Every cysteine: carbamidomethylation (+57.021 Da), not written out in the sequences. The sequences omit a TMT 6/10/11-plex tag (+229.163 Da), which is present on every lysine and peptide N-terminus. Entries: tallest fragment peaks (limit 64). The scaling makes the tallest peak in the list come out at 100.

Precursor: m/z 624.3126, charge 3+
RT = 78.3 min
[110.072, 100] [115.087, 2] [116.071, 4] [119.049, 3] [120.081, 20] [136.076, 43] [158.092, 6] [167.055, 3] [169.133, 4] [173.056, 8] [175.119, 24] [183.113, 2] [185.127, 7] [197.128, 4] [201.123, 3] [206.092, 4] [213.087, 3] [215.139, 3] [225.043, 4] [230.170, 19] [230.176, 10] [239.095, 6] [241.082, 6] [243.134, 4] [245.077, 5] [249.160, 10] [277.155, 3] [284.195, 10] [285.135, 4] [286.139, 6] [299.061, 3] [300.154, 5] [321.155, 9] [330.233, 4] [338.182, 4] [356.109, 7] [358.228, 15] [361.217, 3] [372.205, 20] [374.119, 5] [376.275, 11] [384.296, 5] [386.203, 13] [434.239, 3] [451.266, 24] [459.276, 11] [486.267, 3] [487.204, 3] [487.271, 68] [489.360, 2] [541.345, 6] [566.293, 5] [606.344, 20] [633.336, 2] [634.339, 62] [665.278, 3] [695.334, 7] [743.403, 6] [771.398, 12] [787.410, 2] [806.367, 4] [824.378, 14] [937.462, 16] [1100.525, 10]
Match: QEFHYIEEDLYR
Confidence: 0.99
Mods: only the fixed ones
Chemical formula: C83[13C]4H124N19[15N]O26
Monoisotopic mass: 1869.9100 Da
Intensity explained: 79%
Species: Homo sapiens
Residues whose order the peaks leave open: none
Peak assignments:
[110.072, 100][imm(H)] [115.087, 2][?] [116.071, 4][?] [119.049, 3][?] [120.081, 20][imm(F)] [136.076, 43][imm(Y)] [158.092, 6][y1-NH3] [167.055, 3][?] [169.133, 4][?] [173.056, 8][?] [175.119, 24][y1] [183.113, 2][?] [185.127, 7][?] [197.128, 4][?] [201.123, 3][?] [206.092, 4][?] [213.087, 3][?] [215.139, 3][int. IE-CO] [225.043, 4][?] [230.170, 19][cleaved tag] [230.176, 10][?] [239.095, 6][?] [241.082, 6][?] [243.134, 4][int. IE] [245.077, 5][int. ED] [249.160, 10][int. YI-CO] [277.155, 3][int. YI] [284.195, 10][?] [285.135, 4][int. FH] [286.139, 6][?] [299.061, 3][?] [300.154, 5][?] [321.155, 9][y2-NH3] [330.233, 4][a1] [338.182, 4][y2] [356.109, 7][int. EED-H2O] [358.228, 15][b1] [361.217, 3][?] [372.205, 20][?] [374.119, 5][int. EED] [376.275, 11][?] [384.296, 5][?] [386.203, 13][b4²⁺] [434.239, 3][y3-NH3] [451.266, 24][y3] [459.276, 11][a2] [486.267, 3][?] [487.204, 3][int. IEED] [487.271, 68][b2] [489.360, 2][?] [541.345, 6][?] [566.293, 5][y4] [606.344, 20][a3] [633.336, 2][?] [634.339, 62][b3] [665.278, 3][?] [695.334, 7][y5] [743.403, 6][a4] [771.398, 12][b4] [787.410, 2][?] [806.367, 4][y6-H2O] [824.378, 14][y6] [937.462, 16][y7] [1100.525, 10][y8]

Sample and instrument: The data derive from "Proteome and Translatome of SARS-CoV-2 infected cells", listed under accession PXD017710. The specimen is from Homo sapiens. Conditions of this sample: run type: fraction series; material: cells; fraction: 1. Proteolysis was carried out with trypsin. Data were collected with HCD fragmentation on Q Exactive HF.